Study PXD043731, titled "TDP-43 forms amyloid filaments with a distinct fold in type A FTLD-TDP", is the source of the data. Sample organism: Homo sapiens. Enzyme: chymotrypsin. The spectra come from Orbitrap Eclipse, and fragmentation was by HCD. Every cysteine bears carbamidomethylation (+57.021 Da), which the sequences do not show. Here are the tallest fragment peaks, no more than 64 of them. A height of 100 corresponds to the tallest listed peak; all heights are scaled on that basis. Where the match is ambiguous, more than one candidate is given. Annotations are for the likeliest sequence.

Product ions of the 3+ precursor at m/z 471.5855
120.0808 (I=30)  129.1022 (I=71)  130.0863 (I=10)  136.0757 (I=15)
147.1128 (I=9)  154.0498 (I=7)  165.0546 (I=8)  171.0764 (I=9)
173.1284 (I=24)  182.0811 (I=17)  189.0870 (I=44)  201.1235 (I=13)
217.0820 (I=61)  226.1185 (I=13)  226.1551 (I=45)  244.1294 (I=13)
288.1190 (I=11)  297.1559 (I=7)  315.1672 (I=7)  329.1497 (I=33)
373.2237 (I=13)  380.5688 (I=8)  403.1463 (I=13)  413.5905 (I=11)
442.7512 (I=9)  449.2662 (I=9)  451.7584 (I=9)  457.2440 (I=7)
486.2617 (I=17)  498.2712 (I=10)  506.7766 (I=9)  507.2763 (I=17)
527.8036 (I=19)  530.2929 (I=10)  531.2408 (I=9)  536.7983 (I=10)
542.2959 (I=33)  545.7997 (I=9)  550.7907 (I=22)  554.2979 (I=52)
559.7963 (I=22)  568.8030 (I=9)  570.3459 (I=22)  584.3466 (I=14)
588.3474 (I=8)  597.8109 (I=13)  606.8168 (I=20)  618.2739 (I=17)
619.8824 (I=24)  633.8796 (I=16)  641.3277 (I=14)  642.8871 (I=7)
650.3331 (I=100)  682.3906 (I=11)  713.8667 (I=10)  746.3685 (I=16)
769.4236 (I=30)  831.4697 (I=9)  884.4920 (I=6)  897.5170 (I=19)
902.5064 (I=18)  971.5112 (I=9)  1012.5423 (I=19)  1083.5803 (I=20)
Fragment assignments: immonium F at 120.0808; immonium Y at 136.0757; a2 at 173.1284; y1 at 182.0811; int(SE-CO) at 189.0870; b2 at 201.1235; int(SE) at 217.0820; int(KP) at 226.1551; int(DK) at 244.1294; int(SEA) at 288.1190; int(ADK) at 315.1672; y2 at 329.1497; int(PKF) at 373.2237; int(SEAD) at 403.1463; y7++ at 449.2662; y3 at 457.2440; y8++ at 506.7766; y9++ at 542.2959; y4 at 554.2979; y10-H2O++ at 597.8109; y10++ at 606.8168; y11-H2O++ at 641.3277; y11++ at 650.3331; y5 at 682.3906; y6 at 769.4236; y7 at 897.5170; y8 at 1012.5423; y9 at 1083.5803
Proposed peptide: ISEADKSKPKFY
Estimated confidence: 0.99
Other contenders: n/a
Modified residues: none
Mass error: -0.0 ppm
Bonds covered: 11 of 11
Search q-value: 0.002
Observed mass: 1411.735 Da
Peptide ends: one end was not made by the enzyme
Stretches of unproven order: none